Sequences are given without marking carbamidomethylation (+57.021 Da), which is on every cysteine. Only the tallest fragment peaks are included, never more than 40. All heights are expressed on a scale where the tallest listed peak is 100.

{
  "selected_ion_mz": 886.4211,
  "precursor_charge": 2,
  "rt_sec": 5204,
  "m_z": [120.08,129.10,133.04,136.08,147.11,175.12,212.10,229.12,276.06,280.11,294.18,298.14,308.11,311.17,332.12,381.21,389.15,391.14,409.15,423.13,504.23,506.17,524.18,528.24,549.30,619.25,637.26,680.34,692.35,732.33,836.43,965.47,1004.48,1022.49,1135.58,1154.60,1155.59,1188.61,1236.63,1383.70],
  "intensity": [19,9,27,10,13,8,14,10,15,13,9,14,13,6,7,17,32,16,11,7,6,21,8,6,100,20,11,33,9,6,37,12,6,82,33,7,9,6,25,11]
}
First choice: IDCFTLGEGVMPASFK
Reliability: 99%
Alternatives: none
Chemical formula: C79H122N18O24S2
Theoretical neutral mass: 1770.8321 Da
Matched intensity: 84%
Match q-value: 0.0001
Measured neutral mass: 1770.828 Da
Residues the ladder does not order: I1-D2, G9-V10, P12-A13
Labelled peaks: 120.08 immonium F | 129.10 y1-H2O | 133.04 immonium C(cam) | 147.11 y1 | 229.12 b2 | 276.06 int(DC) | 280.11 int(CF-CO) | 294.18 y2 | 308.11 int(CF) | 381.21 y3 | 389.15 b3 | 391.14 int(CFT-H2O) | 409.15 int(CFT) | 423.13 int(DCF) | 524.18 int(DCFT) | 549.30 y5 | 619.25 b5-H2O | 637.26 b5 | 680.34 y6 | 692.35 y13++ | 732.33 b6-H2O | 836.43 y8 | 965.47 y9 | 1004.48 y10-H2O | 1022.49 y10 | 1135.58 y11 | 1236.63 y12 | 1383.70 y13

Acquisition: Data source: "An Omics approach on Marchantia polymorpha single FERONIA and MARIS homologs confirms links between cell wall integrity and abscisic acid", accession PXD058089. The sample derives from Marchantia polymorpha. Sample conditions: run type: fraction series; material: thallus with rhizoids; pooled conditions: Tak-1, Tak-2, Mpfer-1, Mpmri-1; extract: strong cation exchange fractionation; fraction: SCX fraction 7. Proteins were proteolysed with trypsin. Note that the data were acquired on Q Exactive Plus with HCD fragmentation.